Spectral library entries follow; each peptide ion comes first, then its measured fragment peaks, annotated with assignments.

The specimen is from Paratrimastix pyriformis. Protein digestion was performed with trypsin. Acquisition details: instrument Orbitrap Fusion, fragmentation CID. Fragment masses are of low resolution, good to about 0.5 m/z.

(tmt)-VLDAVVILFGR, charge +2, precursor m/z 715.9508
mz:230.26 ab:2313
mz:301.34 ab:1786 a1
mz:329.34 ab:2632 b1
mz:362.21 ab:1155 y3-NH3
mz:376.27 ab:3591
mz:409.02 ab:1366
mz:413.83 ab:1797
mz:442.51 ab:950 b2
mz:459.00 ab:953
mz:466.16 ab:1315
mz:492.16 ab:1002 y4
mz:523.28 ab:7627
mz:524.29 ab:1400
mz:525.31 ab:754
mz:557.29 ab:8867 b3
mz:558.31 ab:6279
mz:579.39 ab:917
mz:615.77 ab:3293
mz:616.68 ab:1134
mz:628.30 ab:1367 b4
mz:636.35 ab:2678
mz:655.53 ab:941
mz:664.47 ab:9663
mz:695.57 ab:1299
mz:698.53 ab:772
mz:699.57 ab:1015
mz:703.76 ab:2130
mz:704.72 ab:2744
mz:707.41 ab:4377 parent-H2O^2
mz:726.04 ab:735
mz:727.39 ab:2632 b5
mz:728.64 ab:2035
mz:756.36 ab:9780
mz:757.32 ab:1356
mz:804.40 ab:1375
mz:812.79 ab:4119
mz:813.47 ab:3569
mz:820.52 ab:2224
mz:821.52 ab:927
mz:826.42 ab:2778 b6
mz:827.33 ab:3477
mz:859.36 ab:1737
mz:874.55 ab:8335 y8
mz:875.56 ab:10000
mz:886.62 ab:4104
mz:891.97 ab:840
mz:916.45 ab:2384
mz:917.38 ab:1608
mz:939.57 ab:1692 b7
mz:940.52 ab:2043
mz:989.53 ab:1423 y9
mz:990.61 ab:2642
mz:1053.60 ab:1327
mz:1102.66 ab:1998 y10
mz:1103.73 ab:6729
mz:1202.87 ab:1440
mz:1230.85 ab:849
mz:1231.97 ab:1075
mz:1273.82 ab:1019
mz:1274.90 ab:1364
mz:1275.98 ab:1102
mz:1276.96 ab:4529
mz:1278.00 ab:2197
mz:1279.04 ab:744
How sure: 0.99

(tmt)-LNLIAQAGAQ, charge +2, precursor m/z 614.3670
mz:200.10 ab:296 y2-H2O
mz:201.15 ab:165
mz:218.20 ab:1046 y2
mz:275.12 ab:1732 y3
mz:310.95 ab:220
mz:328.11 ab:322 y4-H2O
mz:329.14 ab:130
mz:343.40 ab:201
mz:346.16 ab:3320 y4
mz:347.01 ab:233
mz:376.18 ab:161
mz:377.76 ab:495
mz:399.20 ab:144
mz:441.78 ab:438
mz:456.22 ab:333 y5-H2O
mz:457.15 ab:652
mz:459.90 ab:139
mz:470.73 ab:180
mz:472.02 ab:375
mz:473.30 ab:231
mz:474.13 ab:2651 y5
mz:475.15 ab:220 y5 13C
mz:477.24 ab:2054
mz:492.67 ab:220
mz:497.54 ab:216
mz:505.76 ab:8735
mz:506.61 ab:189
mz:507.22 ab:199
mz:527.17 ab:230
mz:528.13 ab:225
mz:531.28 ab:187
mz:532.43 ab:228
mz:540.17 ab:222
mz:541.20 ab:9443
mz:541.94 ab:731
mz:542.93 ab:227
mz:545.22 ab:4536 y6
mz:546.05 ab:217 y6 13C
mz:546.72 ab:329
mz:570.38 ab:692 b3
mz:571.54 ab:161 b3 13C
mz:588.55 ab:155
mz:593.38 ab:235
mz:596.29 ab:131
mz:602.43 ab:211
mz:603.33 ab:222
mz:605.45 ab:2793 parent-H2O^2
mz:640.86 ab:135
mz:658.26 ab:642 y7
mz:683.38 ab:5688 b4
mz:684.30 ab:428 b4 13C
mz:685.34 ab:429
mz:738.91 ab:253
mz:754.44 ab:4065 b5
mz:755.57 ab:247 b5 13C
mz:796.35 ab:176
mz:882.58 ab:7002 b6
mz:885.44 ab:269 y9
mz:953.62 ab:5581 b7
mz:955.40 ab:150
mz:1010.63 ab:2551 b8
mz:1064.72 ab:245 b9-NH3
mz:1081.75 ab:10000 b9
mz:1083.25 ab:614
How sure: 0.99

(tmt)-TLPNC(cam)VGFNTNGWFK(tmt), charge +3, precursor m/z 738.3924
mz:230.29 ab:541
mz:331.20 ab:513 b1
mz:376.33 ab:4048 y1
mz:377.28 ab:993 y1 13C
mz:408.42 ab:704
mz:412.30 ab:714
mz:444.35 ab:2379 b2
mz:445.52 ab:532 b2 13C
mz:457.83 ab:706
mz:486.21 ab:668 b7^2
mz:523.33 ab:8564 y2
mz:524.36 ab:2277 y2 13C
mz:539.45 ab:1094 y7-H2O^2
mz:545.29 ab:613
mz:546.34 ab:849
mz:557.28 ab:524
mz:559.97 ab:1041 b8^2
mz:617.39 ab:1193
mz:641.47 ab:650 y9-H2O^2
mz:650.22 ab:654 y9^2
mz:650.83 ab:587
mz:667.65 ab:4744 b10^2
mz:709.37 ab:1661 y3
mz:710.36 ab:762 y3 13C
mz:712.42 ab:740
mz:716.21 ab:1666
mz:718.00 ab:3320
mz:720.63 ab:779
mz:724.02 ab:514
mz:724.62 ab:637 b11^2
mz:727.00 ab:10000
mz:729.62 ab:1006
mz:753.25 ab:3628 b12^2
mz:760.38 ab:631
mz:766.50 ab:2170 y4
mz:767.48 ab:693 y4 13C
mz:815.17 ab:1183 b5
mz:823.49 ab:1304
mz:831.66 ab:720
mz:832.68 ab:1351
mz:837.68 ab:2542
mz:846.33 ab:5537 b13^2
mz:859.41 ab:560
mz:880.36 ab:1147 y5
mz:881.42 ab:695 y5 13C
mz:885.79 ab:673
mz:910.90 ab:1221
mz:914.48 ab:2251 b6
mz:915.73 ab:1581
mz:919.70 ab:2961 b14^2
mz:920.49 ab:1451
mz:930.61 ab:559
mz:931.47 ab:622
mz:971.43 ab:1083 b7
mz:972.34 ab:969
mz:981.65 ab:491 y6
mz:987.37 ab:508
mz:1060.72 ab:509
mz:1118.62 ab:1088 b8
mz:1119.66 ab:1010
mz:1232.71 ab:699 b9
mz:1233.79 ab:591 b9 13C
mz:1282.72 ab:500
mz:1300.76 ab:521
How sure: 0.99